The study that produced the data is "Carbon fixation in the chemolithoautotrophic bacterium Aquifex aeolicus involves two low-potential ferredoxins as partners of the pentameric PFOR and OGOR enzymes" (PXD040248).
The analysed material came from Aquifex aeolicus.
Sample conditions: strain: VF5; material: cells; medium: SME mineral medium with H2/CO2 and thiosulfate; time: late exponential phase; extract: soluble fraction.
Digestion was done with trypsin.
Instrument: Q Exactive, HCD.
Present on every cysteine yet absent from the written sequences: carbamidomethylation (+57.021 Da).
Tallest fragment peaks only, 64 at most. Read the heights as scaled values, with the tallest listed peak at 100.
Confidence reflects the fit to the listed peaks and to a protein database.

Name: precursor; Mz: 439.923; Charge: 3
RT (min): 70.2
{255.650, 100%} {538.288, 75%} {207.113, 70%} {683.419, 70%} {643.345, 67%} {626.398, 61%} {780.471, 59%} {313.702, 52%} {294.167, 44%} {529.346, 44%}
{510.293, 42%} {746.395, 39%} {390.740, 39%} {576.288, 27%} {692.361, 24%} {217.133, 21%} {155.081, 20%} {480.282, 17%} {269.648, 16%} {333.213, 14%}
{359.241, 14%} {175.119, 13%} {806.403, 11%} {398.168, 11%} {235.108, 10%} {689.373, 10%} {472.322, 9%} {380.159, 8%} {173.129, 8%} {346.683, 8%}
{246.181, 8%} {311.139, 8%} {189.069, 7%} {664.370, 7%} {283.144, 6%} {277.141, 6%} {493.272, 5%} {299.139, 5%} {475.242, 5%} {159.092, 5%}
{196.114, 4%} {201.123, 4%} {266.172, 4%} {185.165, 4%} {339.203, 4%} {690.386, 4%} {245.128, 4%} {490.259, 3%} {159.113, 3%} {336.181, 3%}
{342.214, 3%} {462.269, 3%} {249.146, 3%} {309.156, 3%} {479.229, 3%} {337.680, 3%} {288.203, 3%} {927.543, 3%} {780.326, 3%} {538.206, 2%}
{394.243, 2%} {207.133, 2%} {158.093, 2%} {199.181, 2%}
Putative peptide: RHPFPGPGLAIR
Estimated confidence: 99%
Lower-ranked matches: none found
Modified residues: none
Molecular formula: C61H96N20O13
Calculated mass: 1316.7466 Da
Cleavages seen: 10 of 11
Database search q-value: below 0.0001
Source protein: GMP synthase [glutamine-hydrolyzing] (guaA, O66601)
Species: Aquifex aeolicus
Precursor neutral mass: 1316.747 Da
Fragment assignments: {"y1+": 175.12, "y2+": 288.20, "y3+": 359.24, "y4+": 472.32, "y5+": 529.35, "y6+": 626.40, "y6++": 313.70, "y7+": 683.42, "y7++": 342.21, "y8+": 780.47, "y8++": 390.74, "y9+": 927.54, "b2+": 294.17, "b3++": 196.11, "b4+": 538.29, "b4++": 269.65, "b6+": 692.36, "b6++": 346.68, "y1-NH3+": 158.09, "b2-NH3+": 277.14, "b6-H2O++": 337.68, "a2+": 266.17, "a4+": 510.29, "a6+": 664.37, "internal-PG": 155.08, "internal-PF-CO": 217.13, "internal-PF": 245.13, "internal-PGPG": 309.16, "internal-PGLA": 339.20}